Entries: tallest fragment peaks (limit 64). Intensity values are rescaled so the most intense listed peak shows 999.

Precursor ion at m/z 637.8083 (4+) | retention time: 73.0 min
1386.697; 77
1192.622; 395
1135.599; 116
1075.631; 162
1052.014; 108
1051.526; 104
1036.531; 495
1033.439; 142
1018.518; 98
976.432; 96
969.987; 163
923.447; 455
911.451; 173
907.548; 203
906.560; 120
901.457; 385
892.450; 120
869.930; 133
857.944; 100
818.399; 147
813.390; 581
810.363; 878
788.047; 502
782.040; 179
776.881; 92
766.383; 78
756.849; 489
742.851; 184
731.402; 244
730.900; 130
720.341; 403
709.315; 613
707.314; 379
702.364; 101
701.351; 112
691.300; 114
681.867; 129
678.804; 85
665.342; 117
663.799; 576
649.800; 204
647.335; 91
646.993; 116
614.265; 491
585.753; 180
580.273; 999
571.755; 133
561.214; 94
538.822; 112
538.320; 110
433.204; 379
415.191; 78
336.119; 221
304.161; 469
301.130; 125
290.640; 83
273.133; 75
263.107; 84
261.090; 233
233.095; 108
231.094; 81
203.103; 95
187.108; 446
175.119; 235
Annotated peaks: 175.119 (y1), 304.161 (y2), 433.204 (y3), 580.273 (y4), 290.640 (y4(2+)), 709.315 (y5), 810.363 (y6), 923.447 (y7), 1036.531 (y8), 1135.599 (y9), 1192.622 (y10), 665.342 (y11(2+)), 1386.697 (y12), 857.944 (y15(2+)), 901.457 (y16(2+)), 969.987 (y17(2+)), 646.993 (y17(3+)), 1051.526 (y18(2+)), 701.351 (y18(3+)), 788.047 (y20(3+)), 187.108 (b2), 678.804 (b12(2+)), 707.314 (b13(2+)), 756.849 (b14(2+)), 813.390 (b15(2+)), 869.930 (b16(2+)), 415.191 (y3-18), 691.300 (y5-18), 1018.518 (y8-18), 892.450 (y16-18(2+)), 911.451 (b17-18(2+)), 233.095 (internal-ME-28), 261.090 (internal-ME), 273.133 (internal-YH-28), 301.130 (internal-YH), 561.214 (internal-MEYH)
Matches:
1) SVMEYHSSQIGHGVLLTEFEER (99%)
Mods: none | Elemental formula: C111H170N30O37S | Matched intensity: 67% | Bond coverage: 17 of 21 | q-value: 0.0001 | Neutral mass: 2547.204 Da | Residues whose order the peaks leave open: S1-V2, M3-E4, S8-I10

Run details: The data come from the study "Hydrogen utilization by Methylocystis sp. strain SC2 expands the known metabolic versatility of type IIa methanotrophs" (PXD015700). Taxonomy: Methylocystis hydrogenophila. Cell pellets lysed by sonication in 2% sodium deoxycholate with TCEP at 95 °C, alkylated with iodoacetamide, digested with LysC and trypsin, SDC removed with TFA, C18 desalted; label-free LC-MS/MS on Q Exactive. Conditions of this sample: strain: SC2; material: cells. The proteins were cleaved with trypsin. For these measurements the instrument was Q Exactive.